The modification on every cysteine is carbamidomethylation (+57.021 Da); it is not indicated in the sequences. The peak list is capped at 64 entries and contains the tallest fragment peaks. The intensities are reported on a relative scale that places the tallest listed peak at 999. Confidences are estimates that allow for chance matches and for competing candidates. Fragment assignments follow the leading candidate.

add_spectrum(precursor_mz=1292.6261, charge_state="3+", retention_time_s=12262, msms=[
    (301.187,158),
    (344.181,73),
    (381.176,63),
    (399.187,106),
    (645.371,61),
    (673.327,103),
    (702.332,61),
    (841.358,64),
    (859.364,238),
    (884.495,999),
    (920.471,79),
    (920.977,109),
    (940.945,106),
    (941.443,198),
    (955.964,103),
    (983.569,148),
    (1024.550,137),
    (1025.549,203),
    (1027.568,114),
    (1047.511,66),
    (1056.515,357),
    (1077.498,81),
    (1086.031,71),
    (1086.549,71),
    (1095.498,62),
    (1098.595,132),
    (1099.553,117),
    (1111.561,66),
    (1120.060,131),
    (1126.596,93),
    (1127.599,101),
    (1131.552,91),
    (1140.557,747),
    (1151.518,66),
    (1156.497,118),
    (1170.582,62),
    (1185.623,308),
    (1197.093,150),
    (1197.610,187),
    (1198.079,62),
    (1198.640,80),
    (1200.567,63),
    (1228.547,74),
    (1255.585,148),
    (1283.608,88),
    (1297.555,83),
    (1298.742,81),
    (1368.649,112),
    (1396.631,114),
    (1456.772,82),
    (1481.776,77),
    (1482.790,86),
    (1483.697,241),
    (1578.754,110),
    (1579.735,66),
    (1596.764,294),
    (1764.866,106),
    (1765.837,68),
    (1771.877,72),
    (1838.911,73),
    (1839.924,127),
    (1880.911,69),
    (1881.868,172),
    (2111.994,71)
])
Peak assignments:
* 645.37 = y(6)
* 884.50 = y(9)
* 983.57 = y(10)
* 1098.60 = y(11)
* 1185.62 = y(12)
* 1456.77 = y(15)
* 1771.88 = y(18)
* 2111.99 = y(21)
* 1056.52 = y(21)++
* 1140.56 = y(23)++
* 1197.09 = y(24)++
* 859.36 = b(8)
* 1156.50 = b(11)
* 1255.59 = b(12)
* 1368.65 = b(13)
* 1483.70 = b(14)
* 1596.76 = b(15)
* 1764.87 = b(17)
* 1047.51 = y(21)-H2O++
* 1131.55 = y(23)-H2O++
* 1880.91 = y(37)-H2O++
* 841.36 = b(8)-H2O
* 1578.75 = b(15)-H2O
* 399.19 = int(SDVP)
Best candidate: PDDLTTTDPAEVLDLPAPNEGEEGTLSDVPAANTAIAR 90%
Mods: none
Chemical formula: C164H263N43O65
Mass error: -0.8 ppm
Backbone bonds with an ion: 14 of 37
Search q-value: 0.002
Neutral mass: 3874.856 Da
Order not fixed by the main ion series: P1-D8, P9-E11, P16-A17, P18-E20, G21-E23, G24-L26, P30-A32, N33-R38

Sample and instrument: Sample details: organism: Synechococcus; treatment: cyanophage infection. Digestion: trypsin. Acquisition details: instrument Q Exactive, fragmentation HCD.